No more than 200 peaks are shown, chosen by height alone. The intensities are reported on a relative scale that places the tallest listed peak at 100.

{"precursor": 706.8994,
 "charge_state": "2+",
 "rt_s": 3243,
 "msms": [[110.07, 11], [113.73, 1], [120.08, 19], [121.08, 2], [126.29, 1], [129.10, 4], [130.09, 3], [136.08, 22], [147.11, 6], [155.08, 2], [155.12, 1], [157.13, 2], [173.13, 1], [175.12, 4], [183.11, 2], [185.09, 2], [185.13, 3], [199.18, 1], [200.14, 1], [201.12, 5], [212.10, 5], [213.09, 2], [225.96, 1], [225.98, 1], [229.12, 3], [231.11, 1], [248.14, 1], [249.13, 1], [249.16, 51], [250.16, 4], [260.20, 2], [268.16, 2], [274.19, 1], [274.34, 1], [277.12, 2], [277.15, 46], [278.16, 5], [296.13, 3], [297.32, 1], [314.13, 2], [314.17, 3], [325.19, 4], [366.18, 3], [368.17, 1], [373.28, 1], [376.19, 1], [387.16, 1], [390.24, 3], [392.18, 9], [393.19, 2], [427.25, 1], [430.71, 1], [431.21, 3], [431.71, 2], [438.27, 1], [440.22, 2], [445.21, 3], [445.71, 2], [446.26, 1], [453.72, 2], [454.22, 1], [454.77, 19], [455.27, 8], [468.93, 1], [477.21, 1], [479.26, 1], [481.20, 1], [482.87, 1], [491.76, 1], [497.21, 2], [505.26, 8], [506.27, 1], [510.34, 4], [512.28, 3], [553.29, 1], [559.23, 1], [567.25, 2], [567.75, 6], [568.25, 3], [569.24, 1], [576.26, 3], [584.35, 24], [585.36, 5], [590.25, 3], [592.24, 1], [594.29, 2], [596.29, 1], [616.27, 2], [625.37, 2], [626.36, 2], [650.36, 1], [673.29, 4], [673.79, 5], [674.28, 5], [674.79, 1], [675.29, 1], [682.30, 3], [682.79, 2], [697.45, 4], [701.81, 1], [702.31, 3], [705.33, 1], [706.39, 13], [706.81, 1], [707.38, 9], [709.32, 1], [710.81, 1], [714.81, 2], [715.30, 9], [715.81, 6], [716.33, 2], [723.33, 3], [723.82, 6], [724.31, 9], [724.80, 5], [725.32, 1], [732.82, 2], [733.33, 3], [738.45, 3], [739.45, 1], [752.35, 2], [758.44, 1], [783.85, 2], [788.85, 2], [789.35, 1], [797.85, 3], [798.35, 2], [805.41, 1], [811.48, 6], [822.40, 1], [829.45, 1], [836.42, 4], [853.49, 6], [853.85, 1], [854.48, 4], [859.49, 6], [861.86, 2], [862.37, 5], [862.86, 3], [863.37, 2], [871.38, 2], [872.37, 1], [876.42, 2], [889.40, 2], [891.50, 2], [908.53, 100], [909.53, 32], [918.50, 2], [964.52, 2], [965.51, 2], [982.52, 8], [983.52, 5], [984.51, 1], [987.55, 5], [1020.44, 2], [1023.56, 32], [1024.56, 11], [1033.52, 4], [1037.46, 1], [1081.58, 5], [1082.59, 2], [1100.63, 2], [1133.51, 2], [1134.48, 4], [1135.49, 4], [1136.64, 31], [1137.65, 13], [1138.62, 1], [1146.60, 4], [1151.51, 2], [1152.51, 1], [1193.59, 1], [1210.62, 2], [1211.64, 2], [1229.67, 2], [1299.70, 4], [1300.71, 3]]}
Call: IYLDPNLPNVVR
Confidence in the match: 99%
Molecular formula: C65H105N17O18
Share of listed intensity explained: 56%
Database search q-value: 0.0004
Explained peaks:
- 136.08: immonium Y
- 175.12: y1
- 185.09: internal-DP-CO
- 201.12: internal-LD-CO
- 212.10: internal-PN
- 213.09: internal-DP
- 229.12: internal-LD
- 249.16: a2
- 250.16: a2 iso1
- 274.19: y2
- 277.15: b2
- 278.16: b2 iso1
- 325.19: internal-PNL
- 390.24: b3
- 392.18: internal-YLD
- 393.19: internal-YLD iso1
- 440.22: internal-LDPN
- 446.26: y8-NH3²⁺
- 454.77: y8²⁺
- 455.27: y8²⁺ iso1
- 505.26: b4
- 506.27: b4 iso1
- 512.28: y9²⁺
- 584.35: y5
- 585.36: y5 iso1
- 650.36: y11²⁺
- 811.48: y7
- 829.45: b7
- 891.50: y8-NH3
- 908.53: y8
- 909.53: y8 iso1
- 1023.56: y9
- 1024.56: y9 iso1
- 1136.64: y10
- 1137.65: y10 iso1
- 1299.70: y11
- 1300.71: y11 iso1

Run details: This one is from Scophthalmus maximus. Experimental condition: material: liver lipid droplets; time: 48 hours post-injection; treatment: PBS injection (control). Digestion protease: trypsin. Fragmentation: HCD; instrument: Q Exactive HF.